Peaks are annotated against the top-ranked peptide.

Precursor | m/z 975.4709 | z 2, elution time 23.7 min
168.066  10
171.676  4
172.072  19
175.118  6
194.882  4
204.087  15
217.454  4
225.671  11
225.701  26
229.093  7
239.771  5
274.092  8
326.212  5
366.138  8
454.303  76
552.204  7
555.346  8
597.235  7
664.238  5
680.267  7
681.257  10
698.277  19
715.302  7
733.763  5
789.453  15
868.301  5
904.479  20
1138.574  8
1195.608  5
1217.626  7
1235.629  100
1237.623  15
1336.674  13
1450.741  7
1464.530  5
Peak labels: y4 454.30 | y5 +T 555.35 | y7 +SF 789.45 | y8 +N[Deamidated] 904.48 | y10 +YA 1138.57 | y11 +P 1235.63 | y12 +T 1336.67 | y13 +N 1450.74 | b2 +GN 172.07 | b7 715.30 | y11-H2O 1217.63 | b6-NH3 597.24 | b7-NH3 698.28 | internal-NN 229.09
Plausible peptides:
- GNVDNNTPYAN[Deamidated]SFTPPIK (99%)
Calculated mass: 1948.9167 Da
Matched intensity: 65%
Backbone bonds with an ion: 9 of 17
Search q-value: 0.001
Protein: EGF-like repeat and discoidin I-like domain-containing protein 3 (Edil3, O35474)
Observed mass: 1948.927 Da
Residues whose order the peaks leave open: G1-N2, V3-N5, Y9-A10, S12-F13, P15-K18

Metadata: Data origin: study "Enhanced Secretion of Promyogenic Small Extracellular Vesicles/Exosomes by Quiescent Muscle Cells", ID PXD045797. Sampled organism(s): Mus musculus. Conditions of this sample: strain: C2C12A2 myoblast subclone; material: small extracellular vesicles (exosomes) from culture supernatant; extract: ultracentrifugation exosome pellet, SDS-PAGE in-gel trypsin digest. The proteins underwent trypsin digestion. MS2 spectra: HCD, acquired on Orbitrap Exploris 240.